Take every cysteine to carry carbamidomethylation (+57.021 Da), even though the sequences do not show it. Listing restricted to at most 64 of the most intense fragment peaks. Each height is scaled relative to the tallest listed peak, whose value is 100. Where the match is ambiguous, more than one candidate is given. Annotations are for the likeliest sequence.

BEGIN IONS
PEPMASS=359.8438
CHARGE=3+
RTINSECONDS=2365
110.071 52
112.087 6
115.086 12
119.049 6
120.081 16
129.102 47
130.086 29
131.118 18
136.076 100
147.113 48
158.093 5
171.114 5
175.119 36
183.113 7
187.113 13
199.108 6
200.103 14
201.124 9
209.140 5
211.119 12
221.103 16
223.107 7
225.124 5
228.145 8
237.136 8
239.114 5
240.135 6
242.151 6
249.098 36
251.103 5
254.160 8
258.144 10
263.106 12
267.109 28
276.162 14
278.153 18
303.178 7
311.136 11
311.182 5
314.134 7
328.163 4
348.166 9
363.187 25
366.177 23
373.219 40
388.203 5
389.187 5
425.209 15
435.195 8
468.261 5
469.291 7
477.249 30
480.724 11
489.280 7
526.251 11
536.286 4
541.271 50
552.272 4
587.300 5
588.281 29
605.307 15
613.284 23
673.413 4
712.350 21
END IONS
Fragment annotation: 136.076 is imm(Y), 110.071 is imm(H), 147.113 is y1, 129.102 is y1-H2O, 130.086 is y1-NH3, 363.187 is y3, 366.177 is b3, 613.284 is y5, 712.350 is y6, 425.209 is y7++, 526.251 is y4, 480.724 is y8-H2O++, 258.144 is y2-H2O, 201.124 is a2, 348.166 is b3-H2O, 552.272 is b5
Match: VEHVSYSEK (prob. 0.99)
PTMs: none
Precursor mass error: -4.0 ppm
Explained intensity: 43%
Cleavages seen: 6 of 8
Protein: Stonin-1 (Ston1, Q8CDJ8)

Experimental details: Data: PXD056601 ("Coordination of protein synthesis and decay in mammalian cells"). The origin of the sample is Mus musculus. Enzyme used for proteolysis: trypsin. Spectra from Orbitrap Exploris 480, fragmentation method HCD.